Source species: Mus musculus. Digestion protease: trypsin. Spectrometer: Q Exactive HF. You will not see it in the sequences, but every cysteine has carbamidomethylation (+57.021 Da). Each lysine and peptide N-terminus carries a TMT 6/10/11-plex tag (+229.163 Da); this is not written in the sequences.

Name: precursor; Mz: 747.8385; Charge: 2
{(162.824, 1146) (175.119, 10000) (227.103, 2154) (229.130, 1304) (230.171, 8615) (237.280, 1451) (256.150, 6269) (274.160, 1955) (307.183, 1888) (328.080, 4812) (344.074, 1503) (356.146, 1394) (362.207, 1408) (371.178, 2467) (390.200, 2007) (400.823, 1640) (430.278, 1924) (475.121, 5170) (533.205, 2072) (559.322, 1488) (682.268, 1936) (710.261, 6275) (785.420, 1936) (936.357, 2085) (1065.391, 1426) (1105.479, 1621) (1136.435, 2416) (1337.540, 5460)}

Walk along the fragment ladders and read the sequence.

The precursor ion (m/z 747.8385, charge 2+) has a neutral mass of 1493.662 Da.

For the y series, read from the C-terminus and start from water plus a proton (19.018):
y1 175.119: +156.101 = R
y 430.278: +255.159 = perhaps R + V (order unknown)
y 559.322: +129.044 = E
y 785.420: +226.098 = perhaps E + P (order unknown)
y 1105.479: +320.059 = a gap consistent with C(+57.02) + C(+57.02)
Going from the last y ion to the whole peptide (MH+): 389.19 = C(+57.02) with the terminal +229.16

b series (read from the N-terminus; start 1.007, a proton):
b1 390.200: +389.193 = C(+57.02) with the terminal +229.16
b3 710.261: +320.061 = a gap consistent with C(+57.02) + C(+57.02)
b5 936.357: +226.096 = perhaps E + P (order unknown)
b6 1065.391: +129.034 = E
b7 1136.435: +71.044 = A
Spacing between the final b ion and MH+ minus water: 340.22 = a gap, not read here

Joining the ladders at b 1136.435 and y 175.119: 184.12 = perhaps A + L/I (order unknown)

Together the steps give C{320.061}{226.096}EA{184.12}R, with each open stretch written as its mass.

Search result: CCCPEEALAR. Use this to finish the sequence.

C[+57.0215]C[+57.0215] weighs 320.061, for the gap of 320.061.
PE weighs 226.095, for the gap of 226.096.
LA weighs 184.121, for the gap of 184.12.
Calculated mass 1493.663 Da; observed 1493.662 Da.

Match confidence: 99%
Annotation: 175.119 is y1, 230.171 is whole tag, 710.261 is b3, 1136.435 is b7, 227.103 is internal PE, 936.357 is b5, 390.200 is b1, 682.268 is a3, 785.420 is y7, 430.278 is y4, 1105.479 is y9, 559.322 is y5, 1065.391 is b6, 362.207 is a1, 356.146 is internal PEE, 229.130 is y2-NH3